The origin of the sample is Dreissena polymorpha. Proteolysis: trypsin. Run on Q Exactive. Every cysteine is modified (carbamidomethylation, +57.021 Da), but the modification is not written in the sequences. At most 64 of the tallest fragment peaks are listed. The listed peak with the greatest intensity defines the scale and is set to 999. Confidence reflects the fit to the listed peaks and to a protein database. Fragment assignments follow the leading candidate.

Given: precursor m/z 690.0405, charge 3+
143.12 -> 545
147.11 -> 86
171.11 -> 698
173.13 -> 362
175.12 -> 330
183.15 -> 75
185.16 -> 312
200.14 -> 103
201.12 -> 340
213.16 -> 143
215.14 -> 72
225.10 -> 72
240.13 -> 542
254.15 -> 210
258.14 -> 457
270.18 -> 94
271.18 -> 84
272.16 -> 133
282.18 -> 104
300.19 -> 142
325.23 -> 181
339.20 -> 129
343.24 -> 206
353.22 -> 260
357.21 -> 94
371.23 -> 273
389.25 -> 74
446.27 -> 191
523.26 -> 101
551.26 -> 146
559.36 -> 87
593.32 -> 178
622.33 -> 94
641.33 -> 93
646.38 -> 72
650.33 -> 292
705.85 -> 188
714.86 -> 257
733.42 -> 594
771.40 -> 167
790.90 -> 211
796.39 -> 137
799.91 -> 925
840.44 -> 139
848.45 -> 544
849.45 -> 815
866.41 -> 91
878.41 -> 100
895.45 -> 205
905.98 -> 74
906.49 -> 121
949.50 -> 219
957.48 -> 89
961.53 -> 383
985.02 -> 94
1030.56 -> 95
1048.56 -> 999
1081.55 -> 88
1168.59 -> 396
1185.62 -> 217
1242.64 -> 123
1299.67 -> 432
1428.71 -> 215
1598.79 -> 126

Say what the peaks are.
175.12 (y1), 389.25 (y3), 446.27 (y4), 559.36 (y5), 646.38 (y6), 733.42 (y7), 848.45 (y8), 961.53 (y9), 1048.56 (y10), 1185.62 (y11), 593.32 (y11(2+)), 1242.64 (y12), 1299.67 (y13), 650.33 (y13(2+)), 1428.71 (y14), 714.86 (y14(2+)), 771.40 (y15(2+)), 799.91 (y16(2+)), 849.45 (y17(2+)), 905.98 (y18(2+)), 949.50 (y19(2+)), 985.02 (y20(2+)), 171.11 (b2), 258.14 (b3), 371.23 (b4), 271.18 (y2-NH3), 1030.56 (y10-H2O), 1168.59 (y11-NH3), 641.33 (y13-H2O(2+)), 705.85 (y14-H2O(2+)), 790.90 (y16-H2O(2+)), 240.13 (b3-H2O), 353.22 (b4-H2O), 143.12 (a2), 343.24 (a4), 173.13 (internal SL-CO), 185.16 (internal LV-CO), 201.12 (internal SL), 213.16 (internal LV), 215.14 (internal TL), 225.10 (internal HS), 254.15 (internal ASL-H2O), 270.18 (internal LVG), 272.16 (internal ASL), 282.18 (internal SLV-H2O), 300.19 (internal SLV), 357.21 (internal SLVG), 906.49 (y18(2+)+i)

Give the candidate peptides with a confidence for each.
VASLVGLEGGHSIDSSLGTLR
P(correct): 0.99

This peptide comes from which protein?
Dipeptidase (DPMN_063759, A0A9D4CBJ7), residues 212 to 232.